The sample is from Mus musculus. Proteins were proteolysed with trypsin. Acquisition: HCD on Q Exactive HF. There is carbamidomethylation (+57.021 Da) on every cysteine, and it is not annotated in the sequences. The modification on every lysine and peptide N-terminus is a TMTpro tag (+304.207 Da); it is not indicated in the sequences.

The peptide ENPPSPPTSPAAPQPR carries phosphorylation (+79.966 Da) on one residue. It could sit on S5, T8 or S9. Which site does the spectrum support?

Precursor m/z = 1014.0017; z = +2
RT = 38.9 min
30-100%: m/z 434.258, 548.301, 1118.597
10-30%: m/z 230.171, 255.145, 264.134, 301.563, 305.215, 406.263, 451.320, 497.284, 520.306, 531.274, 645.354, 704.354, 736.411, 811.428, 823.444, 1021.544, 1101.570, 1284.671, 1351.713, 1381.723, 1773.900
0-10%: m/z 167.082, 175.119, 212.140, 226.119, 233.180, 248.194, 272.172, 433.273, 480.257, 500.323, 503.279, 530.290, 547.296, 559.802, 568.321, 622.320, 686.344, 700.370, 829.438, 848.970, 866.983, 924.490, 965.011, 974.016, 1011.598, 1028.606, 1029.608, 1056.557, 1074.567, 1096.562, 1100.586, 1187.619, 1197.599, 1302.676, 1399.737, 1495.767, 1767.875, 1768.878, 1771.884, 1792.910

Fits S5, not T8: y9 at 924.490, y10 at 1021.544 and y11 at 1118.597. The evidence from y8 at 823.444, y10 at 1021.544 and y11 at 1118.597 fits S5 and not S9. The site is S5: ENPPS[Phospho]PPTSPAAPQPR.

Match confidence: very strong
Peak labels: y1 (175.119), y2 (272.172), y4 (497.284), y5 (568.321), y7 (736.411), y8 (823.444), y9 (924.490), y10 (1021.544), y11 (1118.597), y11(2+) (559.802), b1 (434.258), b2 (548.301), b3 (645.354), y2-NH3 (255.145), y4-NH3 (480.257), y11-H2O (1100.586), y11-NH3 (1101.570), y12-H3PO4 (1187.619), y13-H3PO4 (1284.671), y14-H3PO4 (1381.723), y15-H3PO4 (1495.767), b2-H2O (530.290), b2-NH3 (531.274), b5-H3PO4 (811.428), a1 (406.263), a2 (520.306), precursor-H3PO4(2+) (965.011), int. PQ (226.119), whole tag (305.215)